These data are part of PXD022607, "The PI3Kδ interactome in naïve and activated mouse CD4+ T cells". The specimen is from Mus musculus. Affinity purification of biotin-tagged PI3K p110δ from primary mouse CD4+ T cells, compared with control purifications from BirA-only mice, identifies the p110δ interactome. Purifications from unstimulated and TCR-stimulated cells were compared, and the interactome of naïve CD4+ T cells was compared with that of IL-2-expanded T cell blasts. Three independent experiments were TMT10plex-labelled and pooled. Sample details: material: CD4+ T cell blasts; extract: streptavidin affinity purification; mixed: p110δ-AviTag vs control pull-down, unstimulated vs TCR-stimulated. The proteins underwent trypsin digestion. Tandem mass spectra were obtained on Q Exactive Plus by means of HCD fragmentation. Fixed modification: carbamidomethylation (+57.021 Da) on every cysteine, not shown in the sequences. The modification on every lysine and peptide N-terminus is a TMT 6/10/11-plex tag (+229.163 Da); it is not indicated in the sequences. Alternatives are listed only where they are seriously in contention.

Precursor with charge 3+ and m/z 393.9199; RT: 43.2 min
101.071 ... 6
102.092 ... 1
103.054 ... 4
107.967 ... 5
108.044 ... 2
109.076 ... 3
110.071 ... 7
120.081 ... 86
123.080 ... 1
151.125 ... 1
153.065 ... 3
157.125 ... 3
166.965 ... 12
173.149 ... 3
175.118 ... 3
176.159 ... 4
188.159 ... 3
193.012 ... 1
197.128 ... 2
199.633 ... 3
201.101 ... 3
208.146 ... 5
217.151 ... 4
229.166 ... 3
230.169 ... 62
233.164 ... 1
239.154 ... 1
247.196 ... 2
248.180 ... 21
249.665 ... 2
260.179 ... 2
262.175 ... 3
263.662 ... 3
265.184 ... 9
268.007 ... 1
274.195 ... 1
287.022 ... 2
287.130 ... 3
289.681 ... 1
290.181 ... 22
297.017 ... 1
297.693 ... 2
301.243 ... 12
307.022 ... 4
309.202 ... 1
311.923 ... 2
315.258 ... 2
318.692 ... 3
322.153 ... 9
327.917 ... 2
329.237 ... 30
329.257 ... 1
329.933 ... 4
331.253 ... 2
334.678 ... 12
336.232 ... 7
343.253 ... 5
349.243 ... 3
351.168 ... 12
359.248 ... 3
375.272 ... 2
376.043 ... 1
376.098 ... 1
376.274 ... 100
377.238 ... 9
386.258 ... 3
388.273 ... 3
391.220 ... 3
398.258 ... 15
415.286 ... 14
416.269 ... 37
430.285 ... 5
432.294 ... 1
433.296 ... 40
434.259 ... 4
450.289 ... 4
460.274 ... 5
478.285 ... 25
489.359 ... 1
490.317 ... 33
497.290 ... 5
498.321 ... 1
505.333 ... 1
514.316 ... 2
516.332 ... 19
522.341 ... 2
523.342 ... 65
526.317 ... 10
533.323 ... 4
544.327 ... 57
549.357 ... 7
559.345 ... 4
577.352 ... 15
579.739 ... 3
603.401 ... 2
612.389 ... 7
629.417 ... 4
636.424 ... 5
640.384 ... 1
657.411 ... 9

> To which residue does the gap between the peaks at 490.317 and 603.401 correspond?
Observed 113.084, residue mass 113.084, matched to leucine or isoleucine (L/I).

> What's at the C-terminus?
Lysine [K].

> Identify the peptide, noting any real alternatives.
- FTVLGGK 95%

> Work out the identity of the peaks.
[(376.27, "y(1)"), (120.08, "Imm-F"), (230.17, "whole tag"), (433.30, "y(2)"), (416.27, "y(2)-NH3"), (490.32, "y(3)"), (478.29, "b(2)"), (577.35, "b(3)"), (415.29, "y(2)-H2O"), (377.24, "b(1)"), (549.36, "a(3)"), (460.27, "b(2)-H2O"), (217.15, "y(2)(2+)"), (559.35, "b(3)-H2O"), (450.29, "a(2)"), (359.25, "y(1)-NH3"), (349.24, "a(1)"), (603.40, "y(4)")]